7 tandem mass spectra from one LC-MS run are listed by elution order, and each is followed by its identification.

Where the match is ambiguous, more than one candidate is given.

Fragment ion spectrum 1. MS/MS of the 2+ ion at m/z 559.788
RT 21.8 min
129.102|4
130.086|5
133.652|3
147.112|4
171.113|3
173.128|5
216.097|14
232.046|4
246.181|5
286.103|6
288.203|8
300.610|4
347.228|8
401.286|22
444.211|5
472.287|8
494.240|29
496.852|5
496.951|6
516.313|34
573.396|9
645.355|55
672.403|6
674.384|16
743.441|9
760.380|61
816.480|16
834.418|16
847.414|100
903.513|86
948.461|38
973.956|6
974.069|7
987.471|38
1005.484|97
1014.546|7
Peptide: LGTSDEDIIR
Conf.: 99%
Molecular formula: C46H79N13O19; Monoisotopic mass: 1117.5615 Da; Backbone bonds with an ion: 8 of 9; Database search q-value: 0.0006; From protein: Intraflagellar transport protein 122 (SS50377_16101, V6LHS2)
Marked peaks: 171.113: b2, 288.203: y2, 401.286: y3, 494.240: y9-H2O++, 516.313: y4, 645.355: y5, 760.380: y6, 847.414: y7, 948.461: y8, 987.471: y9-H2O, 1005.484: y9

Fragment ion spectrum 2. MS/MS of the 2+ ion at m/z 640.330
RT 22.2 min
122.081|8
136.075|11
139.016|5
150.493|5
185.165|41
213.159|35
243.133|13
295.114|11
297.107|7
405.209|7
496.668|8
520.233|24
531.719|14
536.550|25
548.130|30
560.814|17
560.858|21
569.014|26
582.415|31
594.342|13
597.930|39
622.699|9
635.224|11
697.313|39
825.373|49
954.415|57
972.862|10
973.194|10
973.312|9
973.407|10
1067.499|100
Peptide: VILEQYETER
Conf.: 99%
Molecular formula: C56H90N14O20; Monoisotopic mass: 1278.6456 Da; Backbone bonds with an ion: 5 of 9; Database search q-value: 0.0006; From protein: DNA-directed RNA polymerase subunit (SS50377_11244, V6LVF5)
Marked peaks: 136.075: imm Y, 185.165: a2, 213.159: b2, 243.133: internal-LE, 405.209: y3, 697.313: y5, 825.373: y6, 954.415: y7, 1067.499: y8

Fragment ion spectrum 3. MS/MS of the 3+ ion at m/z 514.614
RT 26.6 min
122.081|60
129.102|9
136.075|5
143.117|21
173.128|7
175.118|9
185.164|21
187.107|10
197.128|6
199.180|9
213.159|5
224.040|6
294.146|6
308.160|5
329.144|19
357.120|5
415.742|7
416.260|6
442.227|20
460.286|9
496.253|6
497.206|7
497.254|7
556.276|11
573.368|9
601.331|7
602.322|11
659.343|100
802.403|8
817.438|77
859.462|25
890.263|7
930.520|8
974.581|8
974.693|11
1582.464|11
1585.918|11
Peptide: AEQLIQSLGGEQIR
Conf.: 99%
Molecular formula: C65H112N20O23; Monoisotopic mass: 1540.8209 Da; Backbone bonds with an ion: 7 of 13; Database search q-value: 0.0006; From protein: Dynein heavy chain (SS50377_17131, V6LF91)
Marked peaks: 175.118: y1, 329.144: b3, 416.260: y3, 442.227: b4, 602.322: y5, 659.343: y6, 859.462: y8
Further peaks fit a co-eluting peptide: VLDELTLAR, charge 2, m/z 515.30; its peaks: 213.159: b2, 460.286: y4, 573.368: y5, 817.438: y7, 930.520: y8

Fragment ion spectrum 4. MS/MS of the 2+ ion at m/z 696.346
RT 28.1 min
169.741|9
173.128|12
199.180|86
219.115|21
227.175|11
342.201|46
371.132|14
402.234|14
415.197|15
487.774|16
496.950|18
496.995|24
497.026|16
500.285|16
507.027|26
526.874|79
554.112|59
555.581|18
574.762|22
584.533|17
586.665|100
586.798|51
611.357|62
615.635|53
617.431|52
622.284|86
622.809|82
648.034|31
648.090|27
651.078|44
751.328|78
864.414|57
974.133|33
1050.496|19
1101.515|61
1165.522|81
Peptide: IIDWIDM[+15.9949]SPTGK
Conf.: 90%
Molecular formula: C62H98N14O20S; Monoisotopic mass: 1390.6803 Da; Backbone bonds with an ion: 5 of 11; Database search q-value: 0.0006; From protein: Intraflagellar transport protein 172 (SS50377_13884, V6LNU0)
Marked peaks: 199.180: a2, 227.175: b2, 342.201: b3, 402.234: y4, 415.197: internal-IDW, 751.328: y7, 864.414: y8, 1050.496: y9, 1101.515: y10-CH4SO, 1165.522: y10

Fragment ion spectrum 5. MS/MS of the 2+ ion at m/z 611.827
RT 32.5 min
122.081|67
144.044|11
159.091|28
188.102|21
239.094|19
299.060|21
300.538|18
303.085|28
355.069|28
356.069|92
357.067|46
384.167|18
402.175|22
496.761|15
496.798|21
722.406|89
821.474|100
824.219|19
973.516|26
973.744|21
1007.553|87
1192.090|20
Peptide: NTWVLDTFVK
Conf.: 90%
Molecular formula: C58H87N13O16; Monoisotopic mass: 1221.6394 Da; Backbone bonds with an ion: 3 of 9; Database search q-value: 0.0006
Marked peaks: 159.091: imm W, 188.102: a2, 384.167: b3-H2O, 402.175: b3, 722.406: y6, 821.474: y7, 1007.553: y8

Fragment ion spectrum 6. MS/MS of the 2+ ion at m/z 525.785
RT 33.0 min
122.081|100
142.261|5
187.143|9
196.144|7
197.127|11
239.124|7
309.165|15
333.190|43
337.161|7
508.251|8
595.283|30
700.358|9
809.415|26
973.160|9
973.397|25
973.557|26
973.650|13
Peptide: QLTIFDWK
Conf.: 90%
Molecular formula: C51H75N11O13; Monoisotopic mass: 1049.5546 Da; Backbone bonds with an ion: 3 of 7; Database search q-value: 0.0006; From protein: Dynein heavy chain (SS50377_18281, V6LE55)
Marked peaks: 333.190: y2, 595.283: y4, 700.358: b6-H2O, 809.415: y6

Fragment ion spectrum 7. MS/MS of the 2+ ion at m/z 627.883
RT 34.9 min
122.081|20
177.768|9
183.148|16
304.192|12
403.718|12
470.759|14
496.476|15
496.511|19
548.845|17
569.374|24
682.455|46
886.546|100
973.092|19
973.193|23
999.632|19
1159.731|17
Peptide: SAPLGFIIIAPR
Conf.: 90%
Molecular formula: C60H99N15O14; Monoisotopic mass: 1253.7496 Da; Backbone bonds with an ion: 5 of 11; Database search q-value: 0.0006; From protein: Cleavage/polyadenylation specificity factor A subunit C-terminal domain-containing protein (SS50377_14098, V6LZ44)
Marked peaks: 548.845: y10++, 569.374: y5, 682.455: y6, 886.546: y8, 999.632: y9

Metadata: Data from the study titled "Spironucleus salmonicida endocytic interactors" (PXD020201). The material is from Spironucleus salmonicida. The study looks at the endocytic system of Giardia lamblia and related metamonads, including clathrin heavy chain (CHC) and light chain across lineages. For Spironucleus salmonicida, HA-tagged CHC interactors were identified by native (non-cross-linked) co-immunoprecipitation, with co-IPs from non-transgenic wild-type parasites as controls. The sample: extract: native anti-HA co-immunoprecipitation eluate. Digestion protease: trypsin. The instrument was Orbitrap Fusion Lumos.